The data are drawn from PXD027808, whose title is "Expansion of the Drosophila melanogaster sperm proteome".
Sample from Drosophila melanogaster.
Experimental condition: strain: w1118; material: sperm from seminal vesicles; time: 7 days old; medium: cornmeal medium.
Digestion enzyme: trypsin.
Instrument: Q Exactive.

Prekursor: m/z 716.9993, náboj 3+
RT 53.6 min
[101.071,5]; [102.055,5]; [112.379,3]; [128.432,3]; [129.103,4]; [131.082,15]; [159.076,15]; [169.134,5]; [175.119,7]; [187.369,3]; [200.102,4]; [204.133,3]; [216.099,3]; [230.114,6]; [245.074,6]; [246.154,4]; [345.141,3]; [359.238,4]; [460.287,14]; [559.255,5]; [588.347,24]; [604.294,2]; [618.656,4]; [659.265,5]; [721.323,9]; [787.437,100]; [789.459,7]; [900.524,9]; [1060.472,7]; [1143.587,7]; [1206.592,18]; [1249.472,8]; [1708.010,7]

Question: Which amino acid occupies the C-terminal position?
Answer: It is arginine (R).

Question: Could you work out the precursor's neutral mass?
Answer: Computed: 2147.976 Da. Method: (m/z − 1.00728) × 3.

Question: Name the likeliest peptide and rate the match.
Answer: SAADEGQAM(ox)ENEIAQQTIAR
Certainty: 0.99
Other candidates: none close

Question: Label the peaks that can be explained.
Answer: 787.44 y7, 588.35 y5, 159.08 b2, 131.08 a2, 460.29 y4, 900.52 y8, 1249.47 b12, 175.12 y1, 230.11 b3, 245.07 internal DE, 101.07 immonium Q, 659.27 b7, 102.06 immonium E, 359.24 y3, 246.15 y2, 200.10 internal QA, 345.14 b4

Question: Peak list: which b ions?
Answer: b2, b3, b4, b7 and b12.

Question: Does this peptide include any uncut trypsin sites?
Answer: Zero missed sites.

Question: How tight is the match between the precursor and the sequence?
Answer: Since the calculated m/z is 716.9991, the error works out to +0.3 ppm.

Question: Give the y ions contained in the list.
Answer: y1, y2, y3, y4, y5, y7 and y8.